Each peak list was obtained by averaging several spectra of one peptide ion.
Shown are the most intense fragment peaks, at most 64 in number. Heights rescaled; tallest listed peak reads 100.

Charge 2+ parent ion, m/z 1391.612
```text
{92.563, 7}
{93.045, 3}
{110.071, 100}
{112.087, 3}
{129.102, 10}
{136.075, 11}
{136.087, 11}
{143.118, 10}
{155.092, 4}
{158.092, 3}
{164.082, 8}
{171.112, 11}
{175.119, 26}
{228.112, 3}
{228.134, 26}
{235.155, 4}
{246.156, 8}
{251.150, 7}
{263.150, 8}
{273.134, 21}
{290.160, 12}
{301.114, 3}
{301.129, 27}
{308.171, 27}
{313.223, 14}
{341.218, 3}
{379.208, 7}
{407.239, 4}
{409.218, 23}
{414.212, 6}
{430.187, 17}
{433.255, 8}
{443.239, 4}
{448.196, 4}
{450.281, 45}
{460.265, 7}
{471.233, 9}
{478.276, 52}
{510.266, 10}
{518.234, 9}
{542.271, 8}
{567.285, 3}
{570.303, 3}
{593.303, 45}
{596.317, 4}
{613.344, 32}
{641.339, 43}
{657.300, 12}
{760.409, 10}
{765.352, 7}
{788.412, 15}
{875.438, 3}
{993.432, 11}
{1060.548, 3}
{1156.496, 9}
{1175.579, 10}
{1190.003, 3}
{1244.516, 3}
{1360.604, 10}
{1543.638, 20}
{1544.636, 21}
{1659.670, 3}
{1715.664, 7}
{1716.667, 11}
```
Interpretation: AVGLHYFSKGN[+0.9840]GENSYGGNGDM[+15.9949]TYAR
Conf.: 85%
Other possibilities: AVGLHYFSKGNGENSYGGN[+0.9840]GDM[+15.9949]TYAR (prob. 10%)
The fragments leave the site open.
Mods: deamidation on N11 and oxidation on M22
Chemical formula: C119H172N34O42S
Cleavages seen: 14 of 25
From protein: Outer membrane porin F (ompF, P02931)
Taxon: Escherichia coli
Order not shown by the fragments: A1-V2, K9-G10, G12-D21
Peaks accounted for, taking the likeliest candidate:
- imm H, 110.071
- b5, 478.276
- a5, 450.281
- y5-CH4SO, 593.303
- b6, 641.339
- a6, 613.344
- internal-HY, 301.129
- internal-GLH, 308.171
- b3, 228.134
- y1, 175.119
- y3, 409.218
- y15-CH4SO M+1, 1544.636
- internal-HY-CO, 273.134
- y15-CH4SO, 1543.638
- b7, 788.412
- a4, 313.223
- y5, 657.300
- y17-CH4SO M+1, 1716.667
- imm Y, 136.075
- b2, 171.112
- y10-CH4SO, 993.432
- b11, 1175.579
- a2, 143.118
- a7, 760.409
- y4, 510.266
- internal-GLHY, 471.233
- y11-CH4SO, 1156.496
- y2, 246.156
- b5-H2O, 460.265
- y7-CH4SO, 765.352
- internal-LH, 251.150
- y17-CH4SO, 1715.664
- internal-LHY, 414.212
- internal-HYF, 448.196
- internal-VGLH, 407.239
- imm R-NH3, 112.087
- b10, 1060.548
- b8, 875.438
- b4, 341.218
- internal-GEN, 301.114
- y1-NH3, 158.092

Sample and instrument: organism=Escherichia coli. Dissociation method: HCD.